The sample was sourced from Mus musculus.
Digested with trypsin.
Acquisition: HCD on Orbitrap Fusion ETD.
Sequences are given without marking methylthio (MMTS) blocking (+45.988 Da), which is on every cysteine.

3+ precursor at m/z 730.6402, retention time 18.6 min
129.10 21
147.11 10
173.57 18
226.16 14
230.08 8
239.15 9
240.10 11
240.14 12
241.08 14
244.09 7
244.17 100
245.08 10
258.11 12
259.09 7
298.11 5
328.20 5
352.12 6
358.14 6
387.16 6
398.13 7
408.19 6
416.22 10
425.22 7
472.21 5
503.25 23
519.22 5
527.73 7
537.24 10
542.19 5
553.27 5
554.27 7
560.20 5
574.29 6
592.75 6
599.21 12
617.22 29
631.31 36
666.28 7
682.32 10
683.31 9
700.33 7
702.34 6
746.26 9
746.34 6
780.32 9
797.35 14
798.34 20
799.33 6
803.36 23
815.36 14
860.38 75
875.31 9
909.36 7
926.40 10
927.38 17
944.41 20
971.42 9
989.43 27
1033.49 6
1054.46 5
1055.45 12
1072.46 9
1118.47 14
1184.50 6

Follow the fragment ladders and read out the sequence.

The precursor sits at m/z 730.6402 with charge 3+, so the neutral mass is 2188.899 Da.

y ladder, read from the C-terminal end, beginning with water plus a proton (19.018):
y1 147.11: +128.09 = K
y2 244.17: +97.06 = P
y4 416.22: +172.05 = maybe D + G; order not shown
y5 503.25: +87.03 = S
y6 574.29: +71.04 = A
y7 631.31: +57.02 = G
y8 746.34: +115.03 = D
y9 803.36: +57.02 = G
y10 860.38: +57.02 = G
y11 989.43: +129.05 = E
y12 1118.47: +129.04 = E
End of the y ladder to MH+: 1071.44 = a gap that this step does not resolve

For the b series, read from the N-terminus and start from a proton (1.007):
b? 328.20: +327.19 = a gap that this step does not resolve
b? 700.33: +372.13 = a gap that this step does not resolve
b? 815.36: +115.03 = D
b? 944.41: +129.05 = E
b? 1072.46: +128.05 = Q

These singly charged ions give only part of the sequence: [327.19][372.13]DEQEEGGDGAS[172.05]PK.

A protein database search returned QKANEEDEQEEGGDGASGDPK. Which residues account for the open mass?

327.19 Da is QKA, whose residues add up to 327.191.
372.13 Da is NEE, whose residues add up to 372.128.
172.05 Da is GD, whose residues add up to 172.048.
Total: 2188.899 Da calculated, 2188.899 Da from the precursor.

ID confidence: confident, 99%
Marked peaks: 129.10 y1-18; 147.11 y1; 226.16 y2-18; 230.08 int(GGD); 239.15 b2-18; 240.10 int(EQ-18); 240.14 b2-17; 241.08 int(EE-18); 244.09 int(NE); 244.17 y2; 245.08 int(ED); 258.11 int(EQ); 259.09 int(EE); 328.20 b3; 387.16 int(EQE); 408.19 b7^2; 416.22 y4; 425.22 b4-17; 503.25 y5; 527.73 b9-18^2; 553.27 b5-18; 554.27 b5-17; 574.29 y6; 592.75 b10-17^2; 631.31 y7; 682.32 b6-18; 683.31 b6-17; 700.33 b6; 746.34 y8; 780.32 b14^2; 797.35 b7-18; 798.34 b7-17; 803.36 y9; 815.36 b7; 860.38 y10; 926.40 b8-18; 927.38 b8-17; 944.41 b8; 971.42 y11-18; 989.43 y11; 1054.46 b9-18; 1055.45 b9-17; 1072.46 b9; 1118.47 y12; 1184.50 b10-17